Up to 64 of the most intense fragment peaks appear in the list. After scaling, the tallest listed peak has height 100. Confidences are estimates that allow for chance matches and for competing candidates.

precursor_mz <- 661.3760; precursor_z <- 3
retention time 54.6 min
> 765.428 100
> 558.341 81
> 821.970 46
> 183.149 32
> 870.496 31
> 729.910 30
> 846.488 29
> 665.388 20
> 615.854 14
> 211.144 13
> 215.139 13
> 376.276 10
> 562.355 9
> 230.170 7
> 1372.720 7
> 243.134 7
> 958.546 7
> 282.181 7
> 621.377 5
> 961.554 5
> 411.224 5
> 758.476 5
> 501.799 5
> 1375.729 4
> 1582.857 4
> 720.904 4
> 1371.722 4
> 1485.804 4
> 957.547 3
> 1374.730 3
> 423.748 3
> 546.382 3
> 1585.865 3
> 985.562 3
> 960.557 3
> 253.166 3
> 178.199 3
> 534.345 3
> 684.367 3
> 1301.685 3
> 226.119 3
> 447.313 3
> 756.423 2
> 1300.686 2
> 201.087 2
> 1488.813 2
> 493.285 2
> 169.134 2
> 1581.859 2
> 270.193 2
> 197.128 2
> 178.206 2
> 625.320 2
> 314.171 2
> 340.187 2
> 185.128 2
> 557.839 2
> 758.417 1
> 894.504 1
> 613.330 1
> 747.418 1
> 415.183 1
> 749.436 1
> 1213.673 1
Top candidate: LEPLAEVDLRPQSSAK(tmt) (confidence 99%)
Modifications: a TMT 6/10/11-plex tag on K16
Calculated mass: 1981.1047 Da
Precursor error: +0.7 ppm
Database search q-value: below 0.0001
Species: Mus musculus
Peak annotations: 183.149 (internal PL-CO) | 185.128 (internal LA) | 201.087 (internal AE) | 211.144 (internal PL) | 215.139 (a2) | 226.119 (internal PQ) | 230.170 (tag ion) | 243.134 (b2) | 270.193 (internal LR) | 282.181 (internal PLA) | 314.171 (internal LAE) | 340.187 (b3) | 376.276 (y1) | 411.224 (internal EPLA) | 415.183 (internal AEVD) | 423.748 (y6^2+) | 447.313 (y2) | 493.285 (y7-NH3^2+) | 501.799 (y7^2+) | 534.345 (y3) | 558.341 (y8^2+) | 615.854 (y9^2+) | 621.377 (y4) | 625.320 (internal PLAEVD) | 665.388 (y10^2+) | 720.904 (y11-H2O^2+) | 729.910 (y11^2+) | 749.436 (y5) | 756.423 (y12-H2O^2+) | 765.428 (y12^2+) | 821.970 (y13^2+) | 846.488 (y6) | 870.496 (y14^2+) | 985.562 (y7-NH3) | 1213.673 (y9-NH3)

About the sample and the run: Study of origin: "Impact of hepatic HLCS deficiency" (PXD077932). Organism(s): Mus musculus. The sample: run type: fraction series; material: liver; genotype: Hlcs floxed; time: 24 h fasted; tmt mix: eGFP-injected control and iCre-injected Hlcs liver knockout; fraction: 17. Digestion of the proteins employed trypsin. Spectra were acquired by HCD fragmentation; the instrument was Orbitrap Fusion Lumos.